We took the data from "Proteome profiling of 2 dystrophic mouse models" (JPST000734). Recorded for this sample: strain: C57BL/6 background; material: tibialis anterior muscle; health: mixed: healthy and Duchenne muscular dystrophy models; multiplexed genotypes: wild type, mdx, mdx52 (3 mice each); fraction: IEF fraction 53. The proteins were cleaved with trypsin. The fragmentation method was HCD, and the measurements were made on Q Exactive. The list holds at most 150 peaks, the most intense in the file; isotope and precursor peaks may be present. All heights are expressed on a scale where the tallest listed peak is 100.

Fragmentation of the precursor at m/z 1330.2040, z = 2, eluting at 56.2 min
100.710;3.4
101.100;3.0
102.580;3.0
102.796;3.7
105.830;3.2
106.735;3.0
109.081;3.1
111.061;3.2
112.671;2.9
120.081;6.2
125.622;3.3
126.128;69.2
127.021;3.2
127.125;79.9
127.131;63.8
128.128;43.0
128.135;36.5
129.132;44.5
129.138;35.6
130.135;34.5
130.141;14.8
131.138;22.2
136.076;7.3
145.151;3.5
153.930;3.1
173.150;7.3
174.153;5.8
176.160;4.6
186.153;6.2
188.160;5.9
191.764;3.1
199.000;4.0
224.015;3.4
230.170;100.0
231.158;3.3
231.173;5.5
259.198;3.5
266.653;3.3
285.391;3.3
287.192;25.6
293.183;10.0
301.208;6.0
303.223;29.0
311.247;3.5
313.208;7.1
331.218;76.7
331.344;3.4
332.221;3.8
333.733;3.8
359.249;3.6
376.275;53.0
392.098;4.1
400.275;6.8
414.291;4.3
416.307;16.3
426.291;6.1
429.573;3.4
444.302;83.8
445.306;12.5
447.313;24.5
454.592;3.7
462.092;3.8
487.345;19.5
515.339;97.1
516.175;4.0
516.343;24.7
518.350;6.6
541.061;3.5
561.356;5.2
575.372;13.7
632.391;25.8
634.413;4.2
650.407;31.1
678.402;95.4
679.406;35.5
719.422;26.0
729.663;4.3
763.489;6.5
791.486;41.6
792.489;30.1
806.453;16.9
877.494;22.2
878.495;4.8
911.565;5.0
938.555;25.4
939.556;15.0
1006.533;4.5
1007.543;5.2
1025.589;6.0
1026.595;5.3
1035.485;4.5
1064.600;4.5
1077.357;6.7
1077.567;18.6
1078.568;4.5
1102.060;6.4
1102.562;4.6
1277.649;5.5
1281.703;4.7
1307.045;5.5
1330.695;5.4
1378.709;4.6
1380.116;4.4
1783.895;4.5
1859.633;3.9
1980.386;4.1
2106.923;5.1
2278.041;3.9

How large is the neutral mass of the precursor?
2658.393 Da, calculated as (m/z − 1.00728) × 2.

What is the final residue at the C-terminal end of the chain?
Lysine, K.

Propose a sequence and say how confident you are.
{"[+229.1629]-TLAYLFSGAQTAEAEASSGGAAK[+229.1629]": "very high, 99%"}

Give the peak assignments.
120.081: F immonium
126.128: reporter
127.125: reporter
127.131: reporter
128.128: reporter
128.135: reporter
129.132: reporter
129.138: reporter
130.135: reporter
130.141: reporter
131.138: reporter
136.076: Y immonium
230.170: tag ion
231.173: tag ion iso1
303.223: a1+
331.218: b1+
332.221: b1+ iso1
359.249: y1-NH3+
376.275: y1+
416.307: a2+
426.291: b2-H2O+
444.302: b2+
445.306: b2+ iso1
447.313: y2+
487.345: a3+
515.339: b3+
516.343: b3+ iso1
518.350: y3+
575.372: y4+
632.391: y5+
650.407: a4+
678.402: b4+
679.406: b4+ iso1
719.422: y6+
763.489: a5+
791.486: b5+
792.489: b5+ iso1
806.453: y7+
877.494: y8+
878.495: y8+ iso1
938.555: b6+
939.556: b6+ iso1
1006.533: y9+
1007.543: y9+ iso1
1025.589: b7+
1026.595: b7+ iso1
1064.600: b8-H2O+
1077.567: y10+
1078.568: y10+ iso1
1277.649: y12+
1281.703: b10+
1378.709: y13+